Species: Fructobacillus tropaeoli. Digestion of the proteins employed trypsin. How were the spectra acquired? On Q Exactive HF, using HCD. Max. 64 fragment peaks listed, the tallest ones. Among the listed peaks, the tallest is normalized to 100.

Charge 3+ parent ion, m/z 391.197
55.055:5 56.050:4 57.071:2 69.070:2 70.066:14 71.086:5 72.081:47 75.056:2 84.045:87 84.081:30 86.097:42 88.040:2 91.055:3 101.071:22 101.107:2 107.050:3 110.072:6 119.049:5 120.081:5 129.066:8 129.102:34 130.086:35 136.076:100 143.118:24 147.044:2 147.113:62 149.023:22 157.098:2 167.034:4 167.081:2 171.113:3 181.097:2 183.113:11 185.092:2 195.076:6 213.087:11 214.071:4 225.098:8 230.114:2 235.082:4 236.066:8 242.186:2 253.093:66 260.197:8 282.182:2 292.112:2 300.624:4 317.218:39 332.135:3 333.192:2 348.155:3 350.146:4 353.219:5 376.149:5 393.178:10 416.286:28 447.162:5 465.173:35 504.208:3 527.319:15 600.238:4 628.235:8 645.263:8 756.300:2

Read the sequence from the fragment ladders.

The uncharged mass of the precursor at m/z 391.197 (3+) is 1170.569 Da.

y series from the C-terminal end, starting value H2O + H+ (19.018):
y1 147.113: +128.095 = K
y2 260.197: +113.084 = L/I
y3 317.218: +57.021 = G
y4 416.286: +99.068 = V
The last y ion falls 755.29 short of MH+, which corresponds to a stretch of undetermined residues

b ladder as read from the N-terminus, with a proton (1.007) as the base:
b2 253.093: +252.086 = a gap that could be D + H
b3 350.146: +97.053 = P
b4 465.173: +115.027 = D
b5 628.235: +163.062 = Y
b6 756.300: +128.065 = Q

Result: (252.086 Da)PDYQVGLK, incomplete where a mass is shown. L is written for L/I.

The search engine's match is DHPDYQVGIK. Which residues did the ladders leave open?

- DH: calculated 252.086, observed 252.086
The whole peptide comes to 1170.567 Da, against 1170.569 measured.

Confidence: secure, 99%
Fragment matches:
136.076  immonium Y
84.045  immonium Q-NH3
253.093  b2
147.113  y1
72.081  immonium V
86.097  immonium L/I
317.218  y3
130.086  y1-NH3
465.173  b4
129.102  y1-H2O
84.081  immonium K-NH3
416.286  y4
143.118  int GI-CO
101.071  immonium Q
527.319  y5-NH3
70.066  immonium P
213.087  int PD
260.197  y2
628.235  b5
225.098  a2
110.072  immonium H
376.149  int PDY
447.162  b4-H2O
600.238  a5
350.146  b3
235.082  b2-H2O
171.113  int GI
504.208  int PDYQ
332.135  b3-H2O
88.040  a1
756.300  b6
157.098  int VG
101.107  immonium K
185.092  int PD-CO
242.186  y2-H2O